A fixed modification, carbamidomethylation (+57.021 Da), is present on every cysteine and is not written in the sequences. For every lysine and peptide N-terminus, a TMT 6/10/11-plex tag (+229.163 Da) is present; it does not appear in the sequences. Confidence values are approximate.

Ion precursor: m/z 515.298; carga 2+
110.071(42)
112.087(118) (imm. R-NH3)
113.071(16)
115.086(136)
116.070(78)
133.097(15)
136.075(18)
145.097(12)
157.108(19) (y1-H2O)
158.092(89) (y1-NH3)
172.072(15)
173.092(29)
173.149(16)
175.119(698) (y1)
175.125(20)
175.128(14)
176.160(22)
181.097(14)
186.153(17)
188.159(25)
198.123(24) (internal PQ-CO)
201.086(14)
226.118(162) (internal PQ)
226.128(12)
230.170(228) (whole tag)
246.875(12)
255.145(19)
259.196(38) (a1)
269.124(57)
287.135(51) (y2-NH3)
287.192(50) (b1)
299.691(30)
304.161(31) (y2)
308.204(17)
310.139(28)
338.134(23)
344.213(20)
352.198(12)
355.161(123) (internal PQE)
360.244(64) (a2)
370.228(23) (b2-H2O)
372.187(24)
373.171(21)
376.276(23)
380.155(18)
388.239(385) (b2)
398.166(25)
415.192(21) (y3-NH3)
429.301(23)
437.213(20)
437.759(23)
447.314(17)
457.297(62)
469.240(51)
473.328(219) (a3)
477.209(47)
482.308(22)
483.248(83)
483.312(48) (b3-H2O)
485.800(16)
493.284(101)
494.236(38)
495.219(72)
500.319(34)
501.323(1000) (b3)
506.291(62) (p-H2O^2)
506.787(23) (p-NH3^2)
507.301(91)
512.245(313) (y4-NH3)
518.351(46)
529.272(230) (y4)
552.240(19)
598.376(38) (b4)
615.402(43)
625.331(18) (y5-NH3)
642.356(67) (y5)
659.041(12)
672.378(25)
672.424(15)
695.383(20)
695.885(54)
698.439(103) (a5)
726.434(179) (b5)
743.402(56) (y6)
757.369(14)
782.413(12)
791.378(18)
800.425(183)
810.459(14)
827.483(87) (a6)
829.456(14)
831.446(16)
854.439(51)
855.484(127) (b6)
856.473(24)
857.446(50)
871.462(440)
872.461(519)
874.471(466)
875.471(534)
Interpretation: GTLPQER (0.99)
Modifications: only the fixed ones | Formula: C41[13C]4H77N12[15N]O14 | Share of listed intensity explained: 53% | Source protein: Hydroxyacid-oxoacid transhydrogenase, mitochondrial (Adhfe1, Q8R0N6) | Location: 434-440 | Neutral mass: 1028.581 Da | Stretches of unproven order: none

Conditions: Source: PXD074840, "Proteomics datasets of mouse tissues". The sample originates from Mus musculus. Conditions of this sample: strain: C57BL/6N; sex: male and female mixed in TMT set. Cleaved with trypsin. MS instrument: Orbitrap Exploris 240 | fragmentation: HCD.